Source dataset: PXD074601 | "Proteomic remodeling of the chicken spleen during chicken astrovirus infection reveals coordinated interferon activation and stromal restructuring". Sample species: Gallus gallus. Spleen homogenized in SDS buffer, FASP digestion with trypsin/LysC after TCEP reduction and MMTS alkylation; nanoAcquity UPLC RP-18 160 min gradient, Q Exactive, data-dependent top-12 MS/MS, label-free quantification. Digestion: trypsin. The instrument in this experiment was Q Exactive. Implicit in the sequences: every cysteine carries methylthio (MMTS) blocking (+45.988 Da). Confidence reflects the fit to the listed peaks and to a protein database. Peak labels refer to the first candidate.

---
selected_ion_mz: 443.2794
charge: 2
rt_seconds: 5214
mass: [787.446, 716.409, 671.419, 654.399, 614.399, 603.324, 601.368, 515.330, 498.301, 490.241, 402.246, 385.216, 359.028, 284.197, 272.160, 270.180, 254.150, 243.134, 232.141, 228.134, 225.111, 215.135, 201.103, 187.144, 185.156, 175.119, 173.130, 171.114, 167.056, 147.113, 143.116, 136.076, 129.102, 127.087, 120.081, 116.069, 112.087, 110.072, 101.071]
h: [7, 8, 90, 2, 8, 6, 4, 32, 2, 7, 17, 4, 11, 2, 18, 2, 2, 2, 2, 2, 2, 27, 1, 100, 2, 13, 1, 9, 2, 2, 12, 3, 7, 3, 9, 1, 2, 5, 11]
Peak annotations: 175.12 = y1, 232.14 = y2, 402.25 = y4, 515.33 = y5, 614.40 = y6, 671.42 = y7, 272.16 = b3, 385.22 = y4-NH3, 498.30 = y5-NH3, 654.40 = y7-NH3, 254.15 = b3-H2O, 187.14 = a2, 143.12 = int. LG-CO, 171.11 = int. LG, 228.13 = int. GLG, 270.18 = int. LGV, 284.20 = int. LGL, 112.09 = imm(R-NH3)
Candidates, best first:
* TLGVLGLGR, 99%
Elemental formula: C39H72N12O11; Monoisotopic mass: 884.5444 Da; Matched intensity: 73%; Protein: D-3-phosphoglycerate dehydrogenase (PHGDH, A0A8V0YKA3); Measured neutral mass: 884.544 Da; Stretches of unproven order: T1-L2, G6-L7